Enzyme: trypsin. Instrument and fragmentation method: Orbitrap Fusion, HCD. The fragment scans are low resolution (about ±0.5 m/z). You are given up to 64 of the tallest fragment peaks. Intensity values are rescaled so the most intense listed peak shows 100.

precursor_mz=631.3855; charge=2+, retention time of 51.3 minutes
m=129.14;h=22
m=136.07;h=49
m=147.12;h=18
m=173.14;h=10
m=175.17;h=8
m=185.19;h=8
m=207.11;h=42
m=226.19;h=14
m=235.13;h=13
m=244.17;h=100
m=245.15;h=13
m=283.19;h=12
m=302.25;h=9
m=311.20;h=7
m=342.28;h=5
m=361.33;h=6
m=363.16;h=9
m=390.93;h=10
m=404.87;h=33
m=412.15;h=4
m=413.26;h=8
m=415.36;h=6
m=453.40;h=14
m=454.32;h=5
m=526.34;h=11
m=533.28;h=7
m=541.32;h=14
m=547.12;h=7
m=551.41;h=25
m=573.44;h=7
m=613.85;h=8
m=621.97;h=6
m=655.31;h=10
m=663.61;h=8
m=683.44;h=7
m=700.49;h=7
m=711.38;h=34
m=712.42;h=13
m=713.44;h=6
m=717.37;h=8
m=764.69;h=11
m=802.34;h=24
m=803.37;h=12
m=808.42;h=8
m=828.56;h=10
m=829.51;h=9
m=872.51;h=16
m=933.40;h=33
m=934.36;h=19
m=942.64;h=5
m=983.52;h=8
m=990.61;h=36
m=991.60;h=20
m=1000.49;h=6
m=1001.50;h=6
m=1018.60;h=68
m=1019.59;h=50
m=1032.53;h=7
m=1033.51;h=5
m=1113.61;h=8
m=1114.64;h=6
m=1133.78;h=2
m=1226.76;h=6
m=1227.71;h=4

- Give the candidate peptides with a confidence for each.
  * GLRVDGLPPLPK (0.99)

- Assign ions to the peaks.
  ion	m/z
y1+	147.12
y2+	244.17
y4+	454.32
y5+	551.41
y7++	361.33
b5+	541.32
b7+	711.38
b8+	808.42
b8++	404.87
b9++	453.40
b10+	1018.60
y1-H2O+	129.14
y2-H2O+	226.19
y5-H2O+	533.28
b10-H2O+	1000.49
b10-NH3+	1001.50
a7+	683.44
a10+	990.61
b7+ isotope	712.42
b10+ isotope	1019.59